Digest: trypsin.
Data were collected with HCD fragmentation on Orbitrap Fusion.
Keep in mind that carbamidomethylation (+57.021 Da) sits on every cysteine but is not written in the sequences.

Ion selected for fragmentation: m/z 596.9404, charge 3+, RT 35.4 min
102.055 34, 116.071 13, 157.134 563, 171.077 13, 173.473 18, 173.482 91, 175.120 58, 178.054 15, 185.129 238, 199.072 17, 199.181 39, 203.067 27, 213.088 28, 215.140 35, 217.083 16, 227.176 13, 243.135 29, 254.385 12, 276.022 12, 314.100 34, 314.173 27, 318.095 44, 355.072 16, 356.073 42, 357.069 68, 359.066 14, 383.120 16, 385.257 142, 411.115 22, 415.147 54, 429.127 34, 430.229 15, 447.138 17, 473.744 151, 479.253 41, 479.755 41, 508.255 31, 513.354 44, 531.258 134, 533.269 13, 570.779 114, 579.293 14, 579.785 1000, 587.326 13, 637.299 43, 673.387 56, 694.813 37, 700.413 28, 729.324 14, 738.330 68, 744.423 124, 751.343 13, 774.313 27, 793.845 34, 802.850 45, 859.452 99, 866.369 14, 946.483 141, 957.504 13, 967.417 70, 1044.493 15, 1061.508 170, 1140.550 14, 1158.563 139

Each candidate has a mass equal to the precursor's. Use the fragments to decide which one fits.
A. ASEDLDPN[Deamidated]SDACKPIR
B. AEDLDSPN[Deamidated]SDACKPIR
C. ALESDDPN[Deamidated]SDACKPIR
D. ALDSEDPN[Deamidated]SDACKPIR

Option C, ALESDDPN[Deamidated]SDACKPIR. Matched b and y ion counts: 15 for A, 13 for B, 19 for C and 16 for D.

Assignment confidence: 0.99
Peak labels: E immonium at 102.055 | a2 at 157.134 | y1 at 175.120 | b2 at 185.129 | int. ES-H2O at 199.072 | int. SD at 203.067 | int. DP at 213.088 | int. LE-CO at 215.140 | int. ES at 217.083 | int. LE at 243.135 | b3 at 314.173 | int. SDD at 318.095 | y3 at 385.257 | int. SDDP at 415.147 | y7(2+) at 430.229 | int. ESDD at 447.138 | y8(2+) at 473.744 | y4 at 513.354 | y9(2+) at 531.258 | y10-H2O(2+) at 570.779 | y10(2+) at 579.785 | y11(2+) at 637.299 | y5 at 673.387 | y12(2+) at 694.813 | y13-H2O(2+) at 729.324 | y13(2+) at 738.330 | y6 at 744.423 | y14-H2O(2+) at 793.845 | y14(2+) at 802.850 | y7 at 859.452 | y8 at 946.483 | y9-NH3 at 1044.493 | y9 at 1061.508 | y10-H2O at 1140.550 | y10 at 1158.563